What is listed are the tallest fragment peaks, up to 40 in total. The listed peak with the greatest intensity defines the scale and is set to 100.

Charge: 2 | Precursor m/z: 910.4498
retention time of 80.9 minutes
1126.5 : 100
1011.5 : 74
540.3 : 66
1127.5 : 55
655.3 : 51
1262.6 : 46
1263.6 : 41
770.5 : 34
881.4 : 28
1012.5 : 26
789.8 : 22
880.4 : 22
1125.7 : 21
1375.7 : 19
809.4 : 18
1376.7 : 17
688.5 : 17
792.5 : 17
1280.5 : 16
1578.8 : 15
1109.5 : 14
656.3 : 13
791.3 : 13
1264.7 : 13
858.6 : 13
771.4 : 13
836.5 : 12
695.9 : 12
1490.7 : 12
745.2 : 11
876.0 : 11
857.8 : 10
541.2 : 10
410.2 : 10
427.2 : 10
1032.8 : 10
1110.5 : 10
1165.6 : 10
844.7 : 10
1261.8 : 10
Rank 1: NQSDLK[Label:13C(6)15N(2)]DLQDDIQNR[Label:13C(6)15N(4)]
Estimated confidence: firm
Monoisotopic mass: 1818.8827 Da; Error: +1.3 ppm; Share of listed intensity explained: 79%; Bond coverage: 9 of 14; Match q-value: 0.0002; Protein: Microtubule-actin cross-linking factor 1, isoforms 1/2/3/4/5 (MACF1, Q9UPN3); Protein positions: 3655-3669; Species: Homo sapiens; Precursor neutral mass: 1818.885 Da
Assigned peaks: y3-NH3 410.2, y3 427.2, y4 540.3, y5 655.3, y5 13C 656.3, y11 2+ 688.5, y6 770.5, y6 13C 771.4, b7-H2O 791.3, b7 809.4, y7-H2O 880.4, y7-NH3 881.4, y8 1011.5, y8 13C 1012.5, y9-NH3 1109.5, y9-NH3 13C 1110.5, y9 1126.5, y9 13C 1127.5, b10 1165.6, y10 1262.6, y10 13C 1263.6, b11 1280.5, y11 1375.7, y11 13C 1376.7, y12 1490.7

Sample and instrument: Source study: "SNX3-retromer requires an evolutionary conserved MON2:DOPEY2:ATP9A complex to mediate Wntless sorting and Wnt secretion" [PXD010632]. The biological material was derived from Homo sapiens. Recorded for this sample: strain: RPE-1; material: cell lysate; extract: GFP nanotrap immunoprecipitation; silac channels: GFP (light), GFP-SNX3 (medium), GFP-SNX12 (heavy). Digestion of the proteins employed trypsin. Acquired on LTQ Orbitrap Velos with CID. Fragments were measured at unit resolution, so match them within 0.5 m/z.